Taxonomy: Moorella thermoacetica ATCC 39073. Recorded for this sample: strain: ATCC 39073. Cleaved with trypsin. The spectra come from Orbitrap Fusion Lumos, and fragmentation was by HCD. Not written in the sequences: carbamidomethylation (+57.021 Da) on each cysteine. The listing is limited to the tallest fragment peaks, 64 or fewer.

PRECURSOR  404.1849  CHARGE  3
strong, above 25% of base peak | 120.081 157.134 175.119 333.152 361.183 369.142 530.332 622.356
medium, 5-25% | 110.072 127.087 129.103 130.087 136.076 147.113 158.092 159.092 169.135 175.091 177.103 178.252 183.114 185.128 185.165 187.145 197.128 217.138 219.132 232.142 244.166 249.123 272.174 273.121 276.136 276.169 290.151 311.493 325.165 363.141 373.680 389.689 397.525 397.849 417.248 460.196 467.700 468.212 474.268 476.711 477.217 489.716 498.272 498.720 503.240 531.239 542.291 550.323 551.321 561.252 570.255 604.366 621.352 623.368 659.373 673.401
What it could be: {"AGELNVDLGER + a calcium ion in place of two protons (+37.947 Da) (site open)": "90%"}
Observed mass: 1209.533 Da
Identified fragments:
| m/z | ion |
|---|---|
| 175.119 | y1 |
| 361.183 | y3 |
| 474.268 | y4 |
| 477.217 | y8^2 |
| 570.255 | y10^2 |
| 158.092 | y1-NH3 |
| 561.252 | y10-H2O^2 |
| 468.212 | b5-NH3 |